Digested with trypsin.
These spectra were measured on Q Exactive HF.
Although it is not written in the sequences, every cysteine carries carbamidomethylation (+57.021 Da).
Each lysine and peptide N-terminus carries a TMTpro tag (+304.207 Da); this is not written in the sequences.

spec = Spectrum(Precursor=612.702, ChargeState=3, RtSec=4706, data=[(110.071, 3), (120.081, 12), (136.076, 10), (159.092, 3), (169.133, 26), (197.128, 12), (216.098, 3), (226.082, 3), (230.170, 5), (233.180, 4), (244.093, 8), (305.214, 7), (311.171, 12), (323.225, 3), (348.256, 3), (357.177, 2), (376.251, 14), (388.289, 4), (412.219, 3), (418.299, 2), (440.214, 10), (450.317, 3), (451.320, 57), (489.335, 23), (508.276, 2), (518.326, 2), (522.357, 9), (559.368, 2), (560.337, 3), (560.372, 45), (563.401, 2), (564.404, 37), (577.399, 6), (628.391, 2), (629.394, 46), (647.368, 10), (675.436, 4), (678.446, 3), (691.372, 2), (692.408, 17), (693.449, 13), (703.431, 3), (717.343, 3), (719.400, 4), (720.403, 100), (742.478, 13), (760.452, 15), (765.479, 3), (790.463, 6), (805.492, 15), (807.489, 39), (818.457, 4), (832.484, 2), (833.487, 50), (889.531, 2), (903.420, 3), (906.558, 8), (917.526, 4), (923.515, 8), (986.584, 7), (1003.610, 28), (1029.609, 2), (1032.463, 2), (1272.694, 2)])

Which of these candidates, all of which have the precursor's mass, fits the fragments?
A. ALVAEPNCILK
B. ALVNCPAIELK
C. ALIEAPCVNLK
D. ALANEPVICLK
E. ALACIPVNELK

ALACIPVNELK, option E. Compare the matched b and y ions: 5 for A, 6 for B, 6 for C, 6 for D and 13 for E.

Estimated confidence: 99%
What each peak is: 451.32 [y1], 564.40 [y2], 693.45 [y3], 807.49 [y4], 906.56 [y5], 1003.61 [y6], 376.25 [b1], 489.34 [b2], 560.37 [b3], 720.40 [b4], 833.49 [b5], 1029.61 [b7], 1272.69 [b9], 675.44 [y3-H2O], 790.46 [y4-NH3], 889.53 [y5-NH3], 986.58 [y6-NH3], 348.26 [a1], 692.41 [a4], 805.49 [a5], 169.13 [int(PV-CO)], 197.13 [int(PV)], 216.10 [int(NE-CO)], 226.08 [int(NE-H2O)], 244.09 [int(NE)], 311.17 [int(PVN)], 357.18 [int(NEL)], 440.21 [int(PVNE)], 305.21 [tag ion]